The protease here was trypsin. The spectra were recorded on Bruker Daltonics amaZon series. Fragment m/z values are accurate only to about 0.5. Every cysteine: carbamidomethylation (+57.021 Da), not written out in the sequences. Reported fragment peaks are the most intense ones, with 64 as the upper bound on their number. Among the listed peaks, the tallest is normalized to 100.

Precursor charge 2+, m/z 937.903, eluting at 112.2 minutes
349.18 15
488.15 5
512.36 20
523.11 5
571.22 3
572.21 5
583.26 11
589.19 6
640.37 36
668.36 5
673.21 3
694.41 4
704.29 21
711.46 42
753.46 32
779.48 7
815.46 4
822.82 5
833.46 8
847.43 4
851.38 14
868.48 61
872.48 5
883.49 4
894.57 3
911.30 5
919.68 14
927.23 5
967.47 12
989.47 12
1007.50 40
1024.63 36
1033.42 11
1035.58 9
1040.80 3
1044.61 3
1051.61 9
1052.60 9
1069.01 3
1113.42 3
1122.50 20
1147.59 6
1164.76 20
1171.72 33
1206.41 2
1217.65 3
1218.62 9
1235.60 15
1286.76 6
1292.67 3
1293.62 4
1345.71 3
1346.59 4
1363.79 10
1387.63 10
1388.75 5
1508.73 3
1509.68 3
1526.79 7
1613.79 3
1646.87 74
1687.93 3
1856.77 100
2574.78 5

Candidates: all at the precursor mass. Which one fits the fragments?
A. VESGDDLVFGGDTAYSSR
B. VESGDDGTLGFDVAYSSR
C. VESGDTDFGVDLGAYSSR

VESGDTDFGVDLGAYSSR, labeled C. Match counts for b and y ions: 12 for A, 11 for B and 24 for C.

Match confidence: 99%
Fragment annotation:
349.18 → y3
488.15 → b5
512.36 → y4
571.22 → b6-H2O
572.21 → b6-NH3
583.26 → y5
589.19 → b6
640.37 → y6
694.41 → y13++
704.29 → b7
753.46 → y7
833.46 → b8-H2O
851.38 → b8
868.48 → y8
967.47 → y9
989.47 → b10-H2O
1007.50 → b10
1024.63 → y10
1122.50 → b11
1171.72 → y11
1217.65 → b12-H2O
1218.62 → b12-NH3
1235.60 → b12
1286.76 → y12
1292.67 → b13
1345.71 → b14-H2O
1346.59 → b14-NH3
1363.79 → b14
1387.63 → y13
1388.75 → y13 isotope
1508.73 → b15-H2O
1509.68 → b15-NH3
1526.79 → b15
1613.79 → b16
1646.87 → y16